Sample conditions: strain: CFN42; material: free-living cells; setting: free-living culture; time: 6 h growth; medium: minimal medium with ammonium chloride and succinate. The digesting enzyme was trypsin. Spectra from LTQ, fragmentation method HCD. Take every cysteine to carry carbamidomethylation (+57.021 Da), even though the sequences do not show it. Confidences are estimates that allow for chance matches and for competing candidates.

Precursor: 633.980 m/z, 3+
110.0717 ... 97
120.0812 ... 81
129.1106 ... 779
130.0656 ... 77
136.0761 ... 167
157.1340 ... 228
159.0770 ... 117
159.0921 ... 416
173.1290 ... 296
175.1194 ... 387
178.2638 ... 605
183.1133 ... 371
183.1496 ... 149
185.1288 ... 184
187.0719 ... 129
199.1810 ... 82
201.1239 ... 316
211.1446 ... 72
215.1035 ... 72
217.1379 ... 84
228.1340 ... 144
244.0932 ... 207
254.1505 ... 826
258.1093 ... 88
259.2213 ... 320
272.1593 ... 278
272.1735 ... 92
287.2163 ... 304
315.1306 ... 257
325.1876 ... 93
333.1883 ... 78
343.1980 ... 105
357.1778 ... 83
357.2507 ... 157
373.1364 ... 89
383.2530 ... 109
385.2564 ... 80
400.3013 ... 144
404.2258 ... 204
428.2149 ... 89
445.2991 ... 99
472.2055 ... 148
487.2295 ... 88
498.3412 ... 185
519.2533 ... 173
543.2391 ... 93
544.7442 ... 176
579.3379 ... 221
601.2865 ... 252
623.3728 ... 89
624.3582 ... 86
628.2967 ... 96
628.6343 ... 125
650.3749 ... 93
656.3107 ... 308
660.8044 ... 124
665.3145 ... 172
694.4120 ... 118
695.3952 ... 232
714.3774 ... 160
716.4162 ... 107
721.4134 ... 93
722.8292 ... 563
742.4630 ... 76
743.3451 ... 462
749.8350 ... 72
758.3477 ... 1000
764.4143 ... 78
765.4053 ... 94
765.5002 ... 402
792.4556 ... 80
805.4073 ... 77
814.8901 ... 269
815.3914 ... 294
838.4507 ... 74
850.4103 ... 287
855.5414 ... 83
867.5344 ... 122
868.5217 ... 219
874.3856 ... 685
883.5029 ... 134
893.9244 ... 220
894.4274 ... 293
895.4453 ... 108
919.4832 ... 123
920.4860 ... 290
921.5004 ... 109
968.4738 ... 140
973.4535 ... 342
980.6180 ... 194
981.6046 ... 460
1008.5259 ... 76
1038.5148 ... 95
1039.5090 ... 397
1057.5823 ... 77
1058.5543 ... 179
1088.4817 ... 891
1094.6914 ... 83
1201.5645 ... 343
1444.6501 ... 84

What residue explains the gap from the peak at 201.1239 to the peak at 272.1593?
That is a gap of 71.0354, so it matches alanine (A) (residue mass 71.0371).

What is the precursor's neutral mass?
From (m/z − 1.00728) × 3 we get 1898.918 Da.

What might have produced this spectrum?
1) LSALADQIDVMSHDAASR - 99%

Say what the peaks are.
H immonium at 110.0717, int. AL-28 at 157.1340, int. SA at 159.0770, a2 at 173.1290, y1 at 175.1194, b2-18 at 183.1133, int. AL at 185.1288, int. AD at 187.0719, b2 at 201.1239, int. DV at 215.1035, int. DQ at 244.0932, b3-18 at 254.1505, int. DAA at 258.1093, b3 at 272.1593, int. ADQ at 315.1306, y3 at 333.1883, int. SALA at 343.1980, int. DQI at 357.1778, y4 at 404.2258, int. LADQ at 428.2149, int. DQID at 472.2055, y9^2 at 487.2295, y5 at 519.2533, y10^2 at 544.7442, y11^2 at 601.2865, y6 at 656.3107, y12^2 at 665.3145, y13^2 at 722.8292, y7 at 743.3451, y14-17^2 at 749.8350, y14^2 at 758.3477, y15^2 at 814.8901, y15^2 13C at 815.3914, y16^2 at 850.4103, y8 at 874.3856, y17^2 at 893.9244, y17^2 13C at 894.4274, y9 at 973.4535, y10 at 1088.4817, y11 at 1201.5645, y13 at 1444.6501

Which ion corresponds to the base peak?
The signal at m/z 758.3477 corresponds to y14^2, namely the last 14 residues (ADQIDVMSHDAASR), charge 2+.

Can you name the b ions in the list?
b2 and b3.

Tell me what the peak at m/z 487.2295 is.
m/z 487.2295 is assigned as y9^2, that is, the last 9 residues (VMSHDAASR), charge 2+.

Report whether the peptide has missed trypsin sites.
No missed sites.